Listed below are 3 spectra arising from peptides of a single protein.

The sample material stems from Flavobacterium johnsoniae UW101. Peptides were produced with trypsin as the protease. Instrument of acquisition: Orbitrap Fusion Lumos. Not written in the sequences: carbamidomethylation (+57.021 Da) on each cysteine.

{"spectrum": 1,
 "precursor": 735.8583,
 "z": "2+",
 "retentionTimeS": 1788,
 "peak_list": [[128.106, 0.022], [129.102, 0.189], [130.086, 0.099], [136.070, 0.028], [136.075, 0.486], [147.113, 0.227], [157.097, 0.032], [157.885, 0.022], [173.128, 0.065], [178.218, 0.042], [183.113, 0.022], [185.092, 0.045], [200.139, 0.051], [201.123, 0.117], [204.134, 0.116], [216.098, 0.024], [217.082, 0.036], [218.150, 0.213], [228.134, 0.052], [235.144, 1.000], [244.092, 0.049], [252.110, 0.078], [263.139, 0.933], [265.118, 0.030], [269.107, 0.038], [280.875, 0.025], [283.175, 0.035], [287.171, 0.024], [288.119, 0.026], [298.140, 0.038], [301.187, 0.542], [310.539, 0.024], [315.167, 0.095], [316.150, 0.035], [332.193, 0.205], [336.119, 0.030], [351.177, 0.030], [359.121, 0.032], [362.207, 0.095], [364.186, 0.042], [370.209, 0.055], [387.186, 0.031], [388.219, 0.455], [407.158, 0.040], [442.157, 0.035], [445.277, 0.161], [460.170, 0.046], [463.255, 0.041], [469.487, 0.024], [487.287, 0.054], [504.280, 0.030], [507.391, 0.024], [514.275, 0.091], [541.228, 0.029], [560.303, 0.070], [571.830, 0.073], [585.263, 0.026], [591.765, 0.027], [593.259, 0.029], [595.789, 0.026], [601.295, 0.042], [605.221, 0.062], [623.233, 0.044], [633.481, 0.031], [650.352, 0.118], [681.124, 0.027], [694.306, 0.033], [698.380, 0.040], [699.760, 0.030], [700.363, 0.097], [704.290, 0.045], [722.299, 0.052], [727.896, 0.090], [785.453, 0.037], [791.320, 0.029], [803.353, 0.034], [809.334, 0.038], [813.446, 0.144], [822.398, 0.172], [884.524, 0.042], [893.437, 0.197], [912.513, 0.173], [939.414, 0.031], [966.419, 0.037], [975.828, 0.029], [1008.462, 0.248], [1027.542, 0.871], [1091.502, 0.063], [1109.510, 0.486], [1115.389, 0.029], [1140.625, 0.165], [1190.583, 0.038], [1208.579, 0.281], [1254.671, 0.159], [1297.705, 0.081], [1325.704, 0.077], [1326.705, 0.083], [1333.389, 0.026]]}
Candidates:
- VYVTDAGDYVSPGK	99%
Fragment annotation:
y1: 147.113
y2: 204.134
y3: 301.187
y4: 388.219
y5: 487.287
y6: 650.352
y8: 822.398
y9: 893.437
y10: 1008.462
y11: 1109.510
y12: 1208.579
b2: 263.139
b3: 362.207
b4: 463.255
y1-H2O: 129.102
y1-NH3: 130.086
y3-H2O: 283.175
y4-H2O: 370.209
y11-H2O: 1091.502
y12-H2O++: 595.789
b8-H2O: 803.353
b9-H2O: 966.419
a2: 235.144
int. SP-CO: 157.097
int. VT-CO: 173.128
int. VT-H2O: 183.113
int. SP: 185.092
int. VT: 201.123
int. TD: 217.082
int. DAG: 244.092
int. TDA: 288.119
int. VTD-H2O: 298.140
int. VTD: 316.150
int. GDY: 336.119
int. DAGD: 359.121
int. YVT: 364.186
int. VTDA: 387.186
int. AGDY: 407.158
Y immonium: 136.075

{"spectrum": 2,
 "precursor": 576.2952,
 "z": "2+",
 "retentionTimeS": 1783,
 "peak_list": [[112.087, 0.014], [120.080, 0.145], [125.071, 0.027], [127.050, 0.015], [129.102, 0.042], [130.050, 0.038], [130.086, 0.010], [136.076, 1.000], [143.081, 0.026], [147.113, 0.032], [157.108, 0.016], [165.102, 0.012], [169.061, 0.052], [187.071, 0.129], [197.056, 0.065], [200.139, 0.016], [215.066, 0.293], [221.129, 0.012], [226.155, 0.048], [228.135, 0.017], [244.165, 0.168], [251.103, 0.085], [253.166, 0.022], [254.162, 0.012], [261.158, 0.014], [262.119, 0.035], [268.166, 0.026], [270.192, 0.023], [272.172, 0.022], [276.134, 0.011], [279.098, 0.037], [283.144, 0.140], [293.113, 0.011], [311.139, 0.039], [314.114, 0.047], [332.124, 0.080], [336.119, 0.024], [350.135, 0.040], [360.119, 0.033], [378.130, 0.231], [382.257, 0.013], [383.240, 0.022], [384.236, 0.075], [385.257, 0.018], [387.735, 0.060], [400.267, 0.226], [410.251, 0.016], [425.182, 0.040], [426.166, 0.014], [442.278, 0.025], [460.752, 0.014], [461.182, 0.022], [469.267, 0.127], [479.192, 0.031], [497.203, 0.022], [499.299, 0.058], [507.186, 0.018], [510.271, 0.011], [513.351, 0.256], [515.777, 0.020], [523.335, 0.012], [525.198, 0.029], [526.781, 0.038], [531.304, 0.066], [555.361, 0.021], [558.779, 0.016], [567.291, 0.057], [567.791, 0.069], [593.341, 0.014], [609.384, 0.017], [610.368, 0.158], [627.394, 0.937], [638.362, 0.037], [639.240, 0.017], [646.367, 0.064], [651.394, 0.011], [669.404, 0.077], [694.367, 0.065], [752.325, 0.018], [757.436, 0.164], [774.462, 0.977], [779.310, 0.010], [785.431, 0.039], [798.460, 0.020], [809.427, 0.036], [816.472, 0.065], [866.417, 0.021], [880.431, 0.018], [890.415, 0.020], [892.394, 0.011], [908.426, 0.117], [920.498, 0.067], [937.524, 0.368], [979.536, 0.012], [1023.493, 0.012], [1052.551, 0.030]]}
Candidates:
- [Acetyl]-GDYFNIRPK	85%
- something else	15%
Fragment annotation:
y1: 147.113
y2: 244.165
y3: 400.267
y4: 513.351
y5: 627.394
y6: 774.462
y6++: 387.735
y7: 937.524
y7++: 469.267
y8: 1052.551
y8++: 526.781
b2: 215.066
b3: 378.130
b4: 525.198
b5: 639.240
b6: 752.325
b7: 908.426
y1-H2O: 129.102
y1-NH3: 130.086
y2-H2O: 226.155
y3-H2O: 382.257
y3-NH3: 383.240
y5-NH3: 610.368
y6-NH3: 757.436
y7-NH3: 920.498
y7-NH3++: 460.752
b2-H2O: 197.056
b3-H2O: 360.119
b4-H2O: 507.186
b7-H2O: 890.415
a2: 187.071
a3: 350.135
a4: 497.203
a7: 880.431
prec-H2O++: 567.291
int. NI-CO: 200.139
int. NI: 228.135
int. DY-CO: 251.103
int. RP: 254.162
int. FN: 262.119
int. IR: 270.192
int. DY: 279.098
int. YF-CO: 283.144
int. YF: 311.139
int. NIR: 384.236
int. YFN: 425.182
int. DYF: 426.166
int. FNIR: 531.304
R-NH3 immonium: 112.087
F immonium: 120.080
Y immonium: 136.076
prec-H2O++ iso1: 567.791

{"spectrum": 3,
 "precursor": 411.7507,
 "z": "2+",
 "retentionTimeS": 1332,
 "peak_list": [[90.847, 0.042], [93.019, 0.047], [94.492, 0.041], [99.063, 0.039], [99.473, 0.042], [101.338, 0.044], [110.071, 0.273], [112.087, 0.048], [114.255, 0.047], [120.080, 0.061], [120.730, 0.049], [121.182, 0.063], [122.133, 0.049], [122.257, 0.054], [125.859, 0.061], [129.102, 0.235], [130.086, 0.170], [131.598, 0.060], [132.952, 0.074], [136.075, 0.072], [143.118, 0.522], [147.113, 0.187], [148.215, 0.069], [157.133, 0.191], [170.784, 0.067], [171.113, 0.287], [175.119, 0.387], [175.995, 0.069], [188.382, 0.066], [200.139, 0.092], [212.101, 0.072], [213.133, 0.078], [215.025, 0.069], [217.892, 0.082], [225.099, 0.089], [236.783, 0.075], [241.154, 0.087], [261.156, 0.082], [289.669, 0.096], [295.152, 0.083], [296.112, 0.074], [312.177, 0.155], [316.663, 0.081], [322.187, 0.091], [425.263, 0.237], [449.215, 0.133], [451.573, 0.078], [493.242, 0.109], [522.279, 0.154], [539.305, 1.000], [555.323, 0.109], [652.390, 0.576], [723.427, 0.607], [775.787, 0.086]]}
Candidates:
- VAINLHR	99%
Fragment annotation:
y1: 175.119
y2: 312.177
y3: 425.263
y4: 539.305
y5: 652.390
y6: 723.427
b2: 171.113
y2-NH3: 295.152
y4-NH3: 522.279
a2: 143.118
H immonium: 110.071
R-NH3 immonium: 112.087

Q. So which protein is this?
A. Hypothetical lipoprotein (Fjoh_1874, A5FIR7).

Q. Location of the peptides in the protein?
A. VAINLHR (223-229), GDYFNIRPK (244-252), VYVTDAGDYVSPGK (338-351).

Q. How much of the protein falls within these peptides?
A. Coverage 8% (30/385 residues).